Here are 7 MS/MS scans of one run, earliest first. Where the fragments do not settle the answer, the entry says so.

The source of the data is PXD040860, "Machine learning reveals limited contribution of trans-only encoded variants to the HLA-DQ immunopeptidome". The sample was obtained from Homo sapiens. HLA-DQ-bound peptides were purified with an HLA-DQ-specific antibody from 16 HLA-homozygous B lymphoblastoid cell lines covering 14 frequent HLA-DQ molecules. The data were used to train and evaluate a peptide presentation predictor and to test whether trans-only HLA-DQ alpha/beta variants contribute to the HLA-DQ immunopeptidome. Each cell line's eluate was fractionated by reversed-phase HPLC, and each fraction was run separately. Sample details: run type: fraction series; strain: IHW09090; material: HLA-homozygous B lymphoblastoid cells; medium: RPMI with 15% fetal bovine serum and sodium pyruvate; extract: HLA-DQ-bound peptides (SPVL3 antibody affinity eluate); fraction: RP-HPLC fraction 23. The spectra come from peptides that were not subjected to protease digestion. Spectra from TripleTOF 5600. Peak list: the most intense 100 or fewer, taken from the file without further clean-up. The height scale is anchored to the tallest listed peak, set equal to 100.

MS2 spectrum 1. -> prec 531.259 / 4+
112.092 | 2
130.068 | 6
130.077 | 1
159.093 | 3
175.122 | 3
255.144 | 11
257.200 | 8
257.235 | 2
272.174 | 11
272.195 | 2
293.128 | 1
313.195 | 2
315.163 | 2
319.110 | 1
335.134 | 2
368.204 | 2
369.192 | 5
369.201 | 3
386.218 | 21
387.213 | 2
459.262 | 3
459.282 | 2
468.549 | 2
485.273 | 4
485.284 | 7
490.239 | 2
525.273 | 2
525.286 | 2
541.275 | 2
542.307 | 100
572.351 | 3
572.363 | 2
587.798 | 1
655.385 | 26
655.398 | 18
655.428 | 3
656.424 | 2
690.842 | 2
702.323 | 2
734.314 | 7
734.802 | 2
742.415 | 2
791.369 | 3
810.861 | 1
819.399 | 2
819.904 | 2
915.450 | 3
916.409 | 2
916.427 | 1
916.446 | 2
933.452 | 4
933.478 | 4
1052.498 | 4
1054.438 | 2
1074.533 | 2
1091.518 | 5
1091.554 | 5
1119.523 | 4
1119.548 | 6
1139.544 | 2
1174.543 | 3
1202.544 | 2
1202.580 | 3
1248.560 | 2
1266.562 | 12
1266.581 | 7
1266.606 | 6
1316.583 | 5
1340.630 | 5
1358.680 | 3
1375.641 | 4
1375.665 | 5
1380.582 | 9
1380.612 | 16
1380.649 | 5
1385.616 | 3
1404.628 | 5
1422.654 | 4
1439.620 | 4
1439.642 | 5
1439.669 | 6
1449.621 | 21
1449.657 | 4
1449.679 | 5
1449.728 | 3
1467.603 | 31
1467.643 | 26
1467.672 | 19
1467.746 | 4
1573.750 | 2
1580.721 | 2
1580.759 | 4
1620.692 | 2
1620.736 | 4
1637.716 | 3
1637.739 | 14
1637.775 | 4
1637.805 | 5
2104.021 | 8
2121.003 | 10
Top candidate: EERTFRNWM[Oxidation]NSLGVNPR (98%)
Calculated monoisotopic mass: 2121.0174 Da; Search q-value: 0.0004
Fragment matches: 159.093 [immonium W]; 175.122 [y1]; 255.144 [y2-NH3]; 272.174 [y2]; 315.163 [NSL internal]; 368.204 [y3-H2O]; 369.192 [y3-NH3]; 386.218 [y3]; 485.284 [y4]; 525.273 [y5-NH3]; 542.307 [y5]; 655.385 [y6]; 734.314 [b11(2+)]; 742.415 [y7]; 810.861 [b13-NH3(2+)]; 819.399 [b6]; 915.450 [b7-H2O]; 916.427 [b7-NH3]; 916.446 [b7-H2O isotope]; 933.452 [b7]; 1119.523 [b8]; 1248.560 [b9-H2O]; 1266.562 [b9]; 1380.612 [b10]; 1439.642 [a11]; 1449.621 [b11-H2O]; 1467.643 [b11]; 1573.750 [b13-CH4SO]; 1580.721 [b12]; 1620.736 [b13-NH3]; 1637.739 [b13]

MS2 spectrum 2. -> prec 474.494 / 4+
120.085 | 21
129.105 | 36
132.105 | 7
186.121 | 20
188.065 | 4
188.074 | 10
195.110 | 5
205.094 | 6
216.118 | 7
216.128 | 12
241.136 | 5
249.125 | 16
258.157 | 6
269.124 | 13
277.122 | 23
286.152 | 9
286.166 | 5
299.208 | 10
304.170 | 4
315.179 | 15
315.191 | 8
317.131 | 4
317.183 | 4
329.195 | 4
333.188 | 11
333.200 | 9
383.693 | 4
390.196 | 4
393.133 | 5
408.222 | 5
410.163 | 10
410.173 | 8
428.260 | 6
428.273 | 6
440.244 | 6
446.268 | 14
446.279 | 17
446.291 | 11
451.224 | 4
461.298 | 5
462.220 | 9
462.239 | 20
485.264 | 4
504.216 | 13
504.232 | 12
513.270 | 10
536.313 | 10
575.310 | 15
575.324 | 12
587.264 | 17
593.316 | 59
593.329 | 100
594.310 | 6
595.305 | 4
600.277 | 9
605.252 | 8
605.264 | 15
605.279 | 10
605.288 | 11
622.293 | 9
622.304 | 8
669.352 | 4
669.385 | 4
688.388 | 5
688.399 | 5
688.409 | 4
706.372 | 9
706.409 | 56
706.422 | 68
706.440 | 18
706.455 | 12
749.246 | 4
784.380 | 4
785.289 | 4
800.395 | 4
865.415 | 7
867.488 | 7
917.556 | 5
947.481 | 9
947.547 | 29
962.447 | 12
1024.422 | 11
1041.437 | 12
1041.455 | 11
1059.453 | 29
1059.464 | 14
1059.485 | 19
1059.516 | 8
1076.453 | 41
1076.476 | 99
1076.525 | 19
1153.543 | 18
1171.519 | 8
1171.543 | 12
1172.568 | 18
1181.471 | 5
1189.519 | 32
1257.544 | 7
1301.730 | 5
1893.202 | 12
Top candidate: ERAM[Oxidation]TKDNNLLGKFEL (99%)
Calculated monoisotopic mass: 1893.9618 Da; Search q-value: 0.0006
Fragment matches: 258.157 [a2]; 269.124 [b2-NH3]; 286.152 [b2]; 299.208 [LGK internal]; 329.195 [a3]; 390.196 [y3-H2O]; 446.279 [LGKF internal]; 504.216 [b4]; 536.313 [y4]; 575.324 [y5-H2O]; 587.264 [b5-H2O]; 593.329 [y5]; 605.264 [b5]; 688.399 [y6-H2O]; 706.409 [y6]; 962.447 [b8]; 1059.453 [b9-NH3]; 1076.476 [b9]; 1171.543 [b10-H2O]

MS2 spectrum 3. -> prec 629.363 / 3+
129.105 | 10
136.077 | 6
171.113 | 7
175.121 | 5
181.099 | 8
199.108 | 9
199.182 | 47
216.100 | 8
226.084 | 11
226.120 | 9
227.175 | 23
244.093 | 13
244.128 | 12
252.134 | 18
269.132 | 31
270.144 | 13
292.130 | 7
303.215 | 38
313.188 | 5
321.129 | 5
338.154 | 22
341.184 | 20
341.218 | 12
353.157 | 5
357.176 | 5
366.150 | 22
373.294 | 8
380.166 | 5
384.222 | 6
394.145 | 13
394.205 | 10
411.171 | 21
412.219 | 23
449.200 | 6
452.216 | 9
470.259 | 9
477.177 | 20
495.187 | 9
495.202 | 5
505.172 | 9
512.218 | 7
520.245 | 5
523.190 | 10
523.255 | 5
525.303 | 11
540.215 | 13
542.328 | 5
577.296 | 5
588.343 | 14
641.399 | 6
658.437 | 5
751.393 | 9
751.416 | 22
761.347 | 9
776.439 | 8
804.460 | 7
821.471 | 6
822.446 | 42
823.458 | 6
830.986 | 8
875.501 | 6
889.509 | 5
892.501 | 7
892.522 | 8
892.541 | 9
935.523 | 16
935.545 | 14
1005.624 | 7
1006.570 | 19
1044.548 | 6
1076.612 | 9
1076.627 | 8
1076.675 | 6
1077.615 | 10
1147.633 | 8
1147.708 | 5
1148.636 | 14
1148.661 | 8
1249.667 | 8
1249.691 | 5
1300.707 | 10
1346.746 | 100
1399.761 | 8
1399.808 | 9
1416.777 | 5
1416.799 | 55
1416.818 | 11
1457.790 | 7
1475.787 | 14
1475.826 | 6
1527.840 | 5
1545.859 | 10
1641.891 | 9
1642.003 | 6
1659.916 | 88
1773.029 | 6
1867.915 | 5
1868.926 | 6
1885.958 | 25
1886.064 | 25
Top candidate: IINEPTAAAIAYGLDKKV-[Amidated] (99%)
Calculated monoisotopic mass: 1885.0673 Da; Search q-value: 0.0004
Fragment matches: 136.077 [immonium Y]; 199.182 [a2]; 226.120 [TAA-H2O internal]; 227.175 [b2]; 244.128 [TAA internal]; 252.134 [PTA-H2O internal]; 270.144 [PTA internal]; 292.130 [AYG internal]; 341.184 [PTAA internal]; 341.218 [b3]; 357.176 [INE internal]; 373.294 [y3]; 412.219 [PTAAA internal]; 449.200 [YGLD internal]; 470.259 [b4]; 525.303 [PTAAAI internal]; 641.399 [y6-NH3]; 658.437 [y6]; 804.460 [y7-NH3]; 821.471 [y7]; 875.501 [y8-NH3]; 892.522 [y8]; 1005.624 [y9]; 1076.627 [y10]; 1399.808 [y14-NH3]; 1416.818 [y14]; 1527.840 [y15-H2O]; 1545.859 [y15]; 1641.891 [b16]; 1659.916 [y16]; 1886.064 [precursor]

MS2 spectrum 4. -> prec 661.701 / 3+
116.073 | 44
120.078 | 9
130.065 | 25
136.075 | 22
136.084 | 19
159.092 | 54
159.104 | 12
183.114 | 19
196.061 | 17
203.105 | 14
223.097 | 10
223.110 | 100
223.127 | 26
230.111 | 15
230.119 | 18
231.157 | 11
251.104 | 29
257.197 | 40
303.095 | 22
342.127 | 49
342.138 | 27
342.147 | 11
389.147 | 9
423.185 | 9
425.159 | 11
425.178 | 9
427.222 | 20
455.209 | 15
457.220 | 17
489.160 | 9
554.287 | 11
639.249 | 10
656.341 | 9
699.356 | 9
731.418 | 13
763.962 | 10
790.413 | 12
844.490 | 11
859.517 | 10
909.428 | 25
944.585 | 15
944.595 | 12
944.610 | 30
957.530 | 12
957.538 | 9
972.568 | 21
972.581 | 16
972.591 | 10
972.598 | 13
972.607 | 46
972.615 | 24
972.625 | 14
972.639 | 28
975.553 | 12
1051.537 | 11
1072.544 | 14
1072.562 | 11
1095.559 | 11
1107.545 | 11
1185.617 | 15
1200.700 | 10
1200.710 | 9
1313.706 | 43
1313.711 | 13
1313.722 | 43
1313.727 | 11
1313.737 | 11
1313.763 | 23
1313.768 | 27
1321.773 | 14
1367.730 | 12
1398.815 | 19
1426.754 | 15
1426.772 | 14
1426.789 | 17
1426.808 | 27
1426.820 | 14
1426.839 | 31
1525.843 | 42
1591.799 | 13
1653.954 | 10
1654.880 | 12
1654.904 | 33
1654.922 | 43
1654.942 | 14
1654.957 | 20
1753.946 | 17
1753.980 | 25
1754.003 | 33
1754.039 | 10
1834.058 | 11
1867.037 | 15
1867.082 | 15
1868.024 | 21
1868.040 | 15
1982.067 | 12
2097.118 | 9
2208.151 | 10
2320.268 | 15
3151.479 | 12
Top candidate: KIGARVYALPEDLVEVNP (90%)
Calculated monoisotopic mass: 1982.0837 Da; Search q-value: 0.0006
Fragment matches: 136.075 [immonium Y]; 230.111 [y2]; 859.517 [b8]; 944.610 [a9]; 972.598 [b9]; 1107.545 [y10-NH3]; 1313.722 [b12]; 1398.815 [a13]; 1426.808 [b13]; 1654.922 [b15]; 1753.980 [b16]; 1868.024 [b17]

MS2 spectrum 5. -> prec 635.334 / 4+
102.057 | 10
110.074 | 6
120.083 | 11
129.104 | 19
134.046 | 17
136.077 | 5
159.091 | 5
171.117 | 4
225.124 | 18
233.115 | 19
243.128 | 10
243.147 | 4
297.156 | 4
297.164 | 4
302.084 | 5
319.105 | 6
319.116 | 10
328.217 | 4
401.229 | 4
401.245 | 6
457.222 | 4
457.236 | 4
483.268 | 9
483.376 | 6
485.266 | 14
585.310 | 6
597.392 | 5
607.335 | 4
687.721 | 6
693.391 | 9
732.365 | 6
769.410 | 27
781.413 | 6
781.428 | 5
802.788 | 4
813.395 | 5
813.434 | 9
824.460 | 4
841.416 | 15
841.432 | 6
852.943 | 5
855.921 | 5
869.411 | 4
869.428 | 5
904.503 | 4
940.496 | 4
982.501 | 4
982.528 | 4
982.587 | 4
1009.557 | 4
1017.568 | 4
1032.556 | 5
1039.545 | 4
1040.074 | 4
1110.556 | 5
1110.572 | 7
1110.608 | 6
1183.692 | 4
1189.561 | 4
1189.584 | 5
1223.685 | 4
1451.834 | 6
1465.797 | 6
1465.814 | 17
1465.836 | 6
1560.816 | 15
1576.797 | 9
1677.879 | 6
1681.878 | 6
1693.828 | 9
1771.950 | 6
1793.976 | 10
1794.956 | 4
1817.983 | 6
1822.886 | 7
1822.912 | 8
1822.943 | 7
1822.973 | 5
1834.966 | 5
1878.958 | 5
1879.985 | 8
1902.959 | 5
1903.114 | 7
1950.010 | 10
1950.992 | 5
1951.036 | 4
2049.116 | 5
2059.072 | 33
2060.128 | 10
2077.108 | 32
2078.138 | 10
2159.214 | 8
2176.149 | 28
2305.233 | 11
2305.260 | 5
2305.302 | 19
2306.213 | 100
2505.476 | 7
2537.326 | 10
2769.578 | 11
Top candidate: [Acetyl]-SILKIHAREIFDSRGNPTVEVD (90%)
Calculated monoisotopic mass: 2537.3238 Da; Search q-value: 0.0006
Fragment matches: 110.074 [immonium H]; 120.083 [immonium F]; 134.046 [y1]; 225.124 [b2-H2O]; 233.115 [y2]; 328.217 [a3]; 597.392 [b5]; 769.410 [b20(3+)]; 940.496 [b16(2+)]; 1039.545 [b18(2+)]; 1465.814 [b12]; 1879.985 [b16]; 2060.128 [b18-H2O]; 2078.138 [b18]; 2159.214 [b19-H2O]; 2306.213 [b20]

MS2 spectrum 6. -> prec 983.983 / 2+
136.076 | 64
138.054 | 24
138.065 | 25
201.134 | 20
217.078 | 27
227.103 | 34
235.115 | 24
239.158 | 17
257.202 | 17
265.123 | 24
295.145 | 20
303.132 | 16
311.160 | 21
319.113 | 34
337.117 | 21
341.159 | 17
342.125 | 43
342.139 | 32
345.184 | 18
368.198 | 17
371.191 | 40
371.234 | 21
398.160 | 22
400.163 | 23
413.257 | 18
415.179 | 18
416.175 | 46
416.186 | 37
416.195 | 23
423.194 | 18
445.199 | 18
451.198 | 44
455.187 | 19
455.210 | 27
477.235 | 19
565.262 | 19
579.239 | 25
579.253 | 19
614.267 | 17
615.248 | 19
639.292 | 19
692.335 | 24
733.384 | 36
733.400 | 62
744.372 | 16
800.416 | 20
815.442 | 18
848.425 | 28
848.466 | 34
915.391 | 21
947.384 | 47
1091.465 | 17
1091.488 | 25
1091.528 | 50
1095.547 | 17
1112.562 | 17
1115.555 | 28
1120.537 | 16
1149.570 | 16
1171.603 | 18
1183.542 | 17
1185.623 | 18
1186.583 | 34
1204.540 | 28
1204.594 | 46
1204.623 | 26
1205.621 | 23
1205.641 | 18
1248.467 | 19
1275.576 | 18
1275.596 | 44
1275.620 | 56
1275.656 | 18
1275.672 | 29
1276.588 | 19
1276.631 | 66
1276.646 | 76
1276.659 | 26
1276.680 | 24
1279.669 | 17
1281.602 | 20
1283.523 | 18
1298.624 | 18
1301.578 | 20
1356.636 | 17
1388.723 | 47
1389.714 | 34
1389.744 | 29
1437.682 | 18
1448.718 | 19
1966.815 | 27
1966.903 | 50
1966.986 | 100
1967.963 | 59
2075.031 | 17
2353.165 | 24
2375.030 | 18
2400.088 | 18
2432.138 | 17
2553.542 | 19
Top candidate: DGKDYIALNEDLRSWTA (70%); DGKDYLALNEDLRSWTA (20%)
Fragment matches (best match): 136.076 [immonium Y]; 398.160 [b4-H2O]; 416.175 [b4]; 579.239 [b5]; 692.335 [b6]; 733.400 [y6]; 848.425 [y7]; 1091.528 [y9]; 1186.583 [y10-H2O]; 1204.594 [y10]; 1275.620 [y11]; 1388.723 [y12]

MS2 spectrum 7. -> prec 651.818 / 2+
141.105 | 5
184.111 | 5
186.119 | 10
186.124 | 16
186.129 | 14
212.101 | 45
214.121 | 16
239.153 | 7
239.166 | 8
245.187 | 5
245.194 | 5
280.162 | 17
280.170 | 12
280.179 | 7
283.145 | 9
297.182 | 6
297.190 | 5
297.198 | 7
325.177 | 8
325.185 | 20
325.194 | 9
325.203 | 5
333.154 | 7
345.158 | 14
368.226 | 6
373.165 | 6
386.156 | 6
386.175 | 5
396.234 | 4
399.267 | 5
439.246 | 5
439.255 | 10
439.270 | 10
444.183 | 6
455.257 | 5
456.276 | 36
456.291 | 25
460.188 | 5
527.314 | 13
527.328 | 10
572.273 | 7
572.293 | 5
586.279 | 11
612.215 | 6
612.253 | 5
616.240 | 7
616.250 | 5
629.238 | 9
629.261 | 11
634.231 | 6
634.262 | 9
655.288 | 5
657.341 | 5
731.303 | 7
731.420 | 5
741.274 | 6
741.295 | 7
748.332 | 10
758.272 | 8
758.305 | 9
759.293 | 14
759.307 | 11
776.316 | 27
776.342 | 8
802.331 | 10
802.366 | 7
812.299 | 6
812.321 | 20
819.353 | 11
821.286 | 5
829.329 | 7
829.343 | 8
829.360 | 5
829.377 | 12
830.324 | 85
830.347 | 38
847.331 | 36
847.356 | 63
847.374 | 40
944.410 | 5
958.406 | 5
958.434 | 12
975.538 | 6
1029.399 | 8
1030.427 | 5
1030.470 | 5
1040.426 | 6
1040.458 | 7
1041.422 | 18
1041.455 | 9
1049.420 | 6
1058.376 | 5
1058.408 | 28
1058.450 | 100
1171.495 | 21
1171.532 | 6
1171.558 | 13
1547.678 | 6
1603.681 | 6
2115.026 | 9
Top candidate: NVGDEGGFAPNIL (99%)
Calculated monoisotopic mass: 1301.6252 Da; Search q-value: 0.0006
Fragment matches: 186.124 [a2]; 214.121 [b2]; 245.187 [y2]; 325.185 [PNI internal]; 333.154 [GGFA internal]; 439.255 [y4-NH3]; 456.276 [y4]; 527.314 [y5]; 612.215 [b7-NH3]; 629.261 [b7]; 731.420 [y7]; 758.305 [b8-H2O]; 759.293 [b8-NH3]; 776.316 [b8]; 829.343 [b9-H2O]; 830.324 [b9-NH3]; 847.356 [b9]; 944.410 [b10]; 1040.458 [b11-H2O]; 1041.422 [b11-NH3]; 1058.450 [b11]; 1171.532 [b12]; 1171.558 [y12-NH3]